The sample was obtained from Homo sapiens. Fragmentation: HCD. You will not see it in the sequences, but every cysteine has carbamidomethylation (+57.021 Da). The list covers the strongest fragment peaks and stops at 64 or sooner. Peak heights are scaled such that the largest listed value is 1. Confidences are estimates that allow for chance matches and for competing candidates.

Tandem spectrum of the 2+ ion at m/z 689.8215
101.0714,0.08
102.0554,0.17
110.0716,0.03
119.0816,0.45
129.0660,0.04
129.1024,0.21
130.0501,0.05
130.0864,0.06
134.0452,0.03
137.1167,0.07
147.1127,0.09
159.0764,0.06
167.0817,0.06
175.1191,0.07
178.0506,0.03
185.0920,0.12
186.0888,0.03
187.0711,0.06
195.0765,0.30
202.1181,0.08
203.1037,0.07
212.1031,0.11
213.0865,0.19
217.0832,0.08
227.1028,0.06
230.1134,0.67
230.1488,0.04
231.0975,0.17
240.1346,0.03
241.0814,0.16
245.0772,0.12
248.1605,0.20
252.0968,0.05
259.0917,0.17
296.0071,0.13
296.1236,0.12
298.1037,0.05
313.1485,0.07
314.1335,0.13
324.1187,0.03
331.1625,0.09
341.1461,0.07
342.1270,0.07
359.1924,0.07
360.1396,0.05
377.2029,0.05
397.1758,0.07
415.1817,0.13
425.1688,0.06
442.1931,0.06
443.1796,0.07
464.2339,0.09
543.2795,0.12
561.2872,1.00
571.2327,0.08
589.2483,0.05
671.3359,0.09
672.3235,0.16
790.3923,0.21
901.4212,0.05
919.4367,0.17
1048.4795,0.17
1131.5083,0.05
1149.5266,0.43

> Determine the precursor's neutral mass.
In daltons, 1377.628, from (m/z − 1.00728) × 2.

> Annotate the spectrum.
  101.0714 imm. Q
  102.0554 imm. E
  129.1024 y1-H2O
  130.0864 y1-NH3
  147.1127 y1
  167.0817 internal-PS-H2O
  185.0920 internal-PS
  202.1181 a2
  203.1037 internal-TE-CO
  212.1031 b2-H2O
  213.0865 b2-NH3
  217.0832 internal-SE
  230.1134 b2
  230.1488 y2-H2O
  231.0975 internal-TE
  241.0814 internal-EE-H2O
  248.1605 y2
  259.0917 internal-EE
  313.1485 b3-H2O
  314.1335 b3-NH3
  331.1625 b3
  342.1270 internal-TEE-H2O
  359.1924 y3-H2O
  360.1396 internal-TEE
  377.2029 y3
  415.1817 internal-PSET
  442.1931 b4-H2O
  443.1796 b4-NH3
  464.2339 y4
  543.2795 y5-H2O
  561.2872 y5
  571.2327 b5-H2O
  589.2483 b5
  671.3359 y6-H2O
  672.3235 y6-NH3
  790.3923 y7
  901.4212 y8-H2O
  919.4367 y8
  1048.4795 y9
  1131.5083 y10-H2O
  1149.5266 y10

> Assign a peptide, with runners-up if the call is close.
TQTEETQPSETK - secure, 99%

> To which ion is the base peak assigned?
Peak m/z 561.2872 -> y5: the last 5 residues (PSETK), charge 1+.

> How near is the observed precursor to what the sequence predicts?
Using the theoretical m/z of 689.8203, one obtains an error of +1.8 ppm.

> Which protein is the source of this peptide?
Eukaryotic translation initiation factor 2 subunit 2 (EIF2S2, P20042), residues 31 to 42.